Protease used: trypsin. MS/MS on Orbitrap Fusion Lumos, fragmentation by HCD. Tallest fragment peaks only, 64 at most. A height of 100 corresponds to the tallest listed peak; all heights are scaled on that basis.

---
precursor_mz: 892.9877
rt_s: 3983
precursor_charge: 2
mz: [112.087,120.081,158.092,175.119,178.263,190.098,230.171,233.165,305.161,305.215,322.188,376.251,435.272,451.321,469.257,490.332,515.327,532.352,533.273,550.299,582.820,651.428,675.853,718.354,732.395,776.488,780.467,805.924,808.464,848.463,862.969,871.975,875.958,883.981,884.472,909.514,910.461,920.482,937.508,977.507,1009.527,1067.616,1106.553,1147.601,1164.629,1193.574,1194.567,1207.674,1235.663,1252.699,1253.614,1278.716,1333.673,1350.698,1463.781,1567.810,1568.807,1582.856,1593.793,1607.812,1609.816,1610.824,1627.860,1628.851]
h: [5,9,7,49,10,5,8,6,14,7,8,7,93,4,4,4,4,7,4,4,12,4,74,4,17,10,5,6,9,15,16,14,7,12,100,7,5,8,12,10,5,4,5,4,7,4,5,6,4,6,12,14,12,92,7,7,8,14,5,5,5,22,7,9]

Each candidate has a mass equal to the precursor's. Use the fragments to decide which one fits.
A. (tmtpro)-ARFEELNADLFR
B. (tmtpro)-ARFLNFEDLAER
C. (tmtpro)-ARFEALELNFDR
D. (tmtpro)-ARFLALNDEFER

The peptide is (tmtpro)-ARFEELNADLFR (A).

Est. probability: 99%
Identified fragments: 112.087: immonium R-NH3, 120.081: immonium F, 158.092: y_1-NH3, 175.119: y_1, 305.161: y_2-NH3, 305.215: intact tag, 322.188: y_2, 376.251: b_1, 435.272: y_3, 515.327: b_2-NH3, 532.352: b_2, 533.273: y_4-NH3, 550.299: y_4, 582.820: b_7 2+, 651.428: a_3, 675.853: b_9 2+, 718.354: y_6-NH3, 732.395: b_10 2+, 780.467: a_4, 805.924: b_11 2+, 808.464: b_4, 848.463: y_7, 883.981: parent-H2O 2+, 884.472: parent-NH3 2+, 909.514: a_5, 920.482: b_5-NH3, 937.508: b_5, 977.507: y_8, 1106.553: y_9, 1147.601: b_7-NH3, 1164.629: b_7, 1207.674: a_8, 1235.663: b_8, 1253.614: y_10, 1333.673: b_9-NH3, 1350.698: b_9, 1463.781: b_10